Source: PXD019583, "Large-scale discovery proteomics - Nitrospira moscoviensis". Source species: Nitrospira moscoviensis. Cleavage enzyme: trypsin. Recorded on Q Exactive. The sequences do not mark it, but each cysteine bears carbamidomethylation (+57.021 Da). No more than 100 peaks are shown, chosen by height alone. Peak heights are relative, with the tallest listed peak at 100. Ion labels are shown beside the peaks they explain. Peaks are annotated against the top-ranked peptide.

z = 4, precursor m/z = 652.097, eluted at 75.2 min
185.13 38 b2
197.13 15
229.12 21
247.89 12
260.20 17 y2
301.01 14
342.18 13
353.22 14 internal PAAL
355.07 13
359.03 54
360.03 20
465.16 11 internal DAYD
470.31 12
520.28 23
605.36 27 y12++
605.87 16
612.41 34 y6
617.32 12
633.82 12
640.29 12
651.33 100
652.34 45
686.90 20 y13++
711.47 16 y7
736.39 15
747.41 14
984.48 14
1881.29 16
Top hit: AIDAYDKVELDYPGSEKVPAALLK [90%]
PTMs: none; Formula: C119H189N27O38; Cleavages seen: 6 of 23; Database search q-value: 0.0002; From protein: Putative Tol-Pal system protein YbgF (Modular protein) (NITMOv2_3694, A0A0K2GGL8); Organism: Nitrospira moscoviensis; Precursor neutral mass: 2604.359 Da; Order not shown by the fragments: A1-I2, D3-D11, P13-K17, P19-L22, L23-K24